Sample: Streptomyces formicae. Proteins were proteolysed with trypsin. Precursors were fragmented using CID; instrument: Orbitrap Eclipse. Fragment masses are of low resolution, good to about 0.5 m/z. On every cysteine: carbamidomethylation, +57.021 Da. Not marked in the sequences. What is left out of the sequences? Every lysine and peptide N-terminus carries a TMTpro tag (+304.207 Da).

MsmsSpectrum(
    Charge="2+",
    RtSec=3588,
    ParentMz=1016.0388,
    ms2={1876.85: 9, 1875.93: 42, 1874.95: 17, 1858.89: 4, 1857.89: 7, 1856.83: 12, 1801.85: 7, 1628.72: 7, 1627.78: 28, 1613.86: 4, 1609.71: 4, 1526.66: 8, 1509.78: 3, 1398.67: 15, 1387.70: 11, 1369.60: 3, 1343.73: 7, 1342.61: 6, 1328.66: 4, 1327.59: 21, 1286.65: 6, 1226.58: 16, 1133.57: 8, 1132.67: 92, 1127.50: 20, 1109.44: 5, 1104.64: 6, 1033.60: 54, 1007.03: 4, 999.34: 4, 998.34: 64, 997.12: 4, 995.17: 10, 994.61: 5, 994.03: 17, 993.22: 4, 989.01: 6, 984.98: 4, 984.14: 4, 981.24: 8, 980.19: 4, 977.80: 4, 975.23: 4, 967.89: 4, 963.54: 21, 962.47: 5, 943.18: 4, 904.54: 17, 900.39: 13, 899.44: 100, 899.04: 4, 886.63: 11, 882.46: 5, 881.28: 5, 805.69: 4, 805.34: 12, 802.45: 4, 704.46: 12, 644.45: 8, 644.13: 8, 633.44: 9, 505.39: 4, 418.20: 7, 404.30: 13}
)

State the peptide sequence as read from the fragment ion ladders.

The precursor m/z of 1016.0388 at charge 2+ translates to a neutral mass of 2030.063 Da.

y ladder from the C-terminus, baseline water + proton = 19.018:
y? 418.20: +399.18 = a gap that this step does not resolve
y? 644.13: +225.93 = perhaps E + P, or L/I + L/I (order unknown)
y? 802.45: +158.32 = perhaps A + S, or G + T (order unknown)
y? 899.44: +96.99 = P
y? 998.34: +98.90 = V
y? 1127.50: +129.16 = E
y? 1226.58: +99.08 = V
y? 1327.59: +101.01 = T
y? 1398.67: +71.08 = A
y? 1526.66: +127.99 = Q
y? 1627.78: +101.12 = T
From the last y ion up to MH+: 403.29 = V with the terminal +304.21

b series, reading in from the N-terminus, initial value a proton (1.007):
b1 404.30: +403.29 = V with the terminal +304.21
b2 505.39: +101.09 = T
b3 633.44: +128.05 = Q
b4 704.46: +71.02 = A
b6 904.54: +200.08 = perhaps A + E, or L/I + S, or T + V (order unknown)
b7 1033.60: +129.06 = E
b8 1132.67: +99.07 = V
b10 1286.65: +153.98 = perhaps G + P (order unknown)
b11 1387.70: +101.05 = T
b13 1613.86: +226.16 = perhaps E + P, or L/I + L/I (order unknown)
b? 1856.83: +242.97 = perhaps D + Q, or E + N, or G + W, or R + S (order unknown)
MH+ - H2O - last b ion: 156.23 = R

From b 1286.65, y 802.45 and the neutral mass: 57.02 = G

Sequence with mass gaps: VTQATVEVPGT[226.16][242.97]R.

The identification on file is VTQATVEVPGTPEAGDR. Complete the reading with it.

Gap 226.16 -> PE (226.095)
Gap 242.97 -> AGD (243.086)
Total: 2030.060 Da calculated, 2030.063 Da from the precursor.

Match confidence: 0.99
Matched peaks: b1+ 404.30, y4+ 418.20, b2+ 505.39, b3+ 633.44, y6+ 644.13, b4+ 704.46, y8+ 802.45, b5+ or y16-H2O++ 805.34, y9-NH3+ 882.46, b6-H2O+ 886.63, y9+ 899.44, y9+ 13C 900.39, b6+ 904.54, y10+ 998.34, y10+ 13C 999.34, parent-H2O++ 1007.03, b7+ 1033.60, a8+ 1104.64, y11-H2O+ 1109.44, y11+ 1127.50, b8+ 1132.67, b8+ 13C 1133.57, y12+ 1226.58, b10+ 1286.65, y13+ 1327.59, y13+ 13C 1328.66, b11-H2O+ 1369.60, b11+ 1387.70, y14+ 1398.67, y15-NH3+ 1509.78, y15+ 1526.66, y16-H2O+ 1609.71, b13+ 1613.86, y16+ 1627.78, y16+ 13C 1628.72, b16+ 1856.83, b16+ 13C 1857.89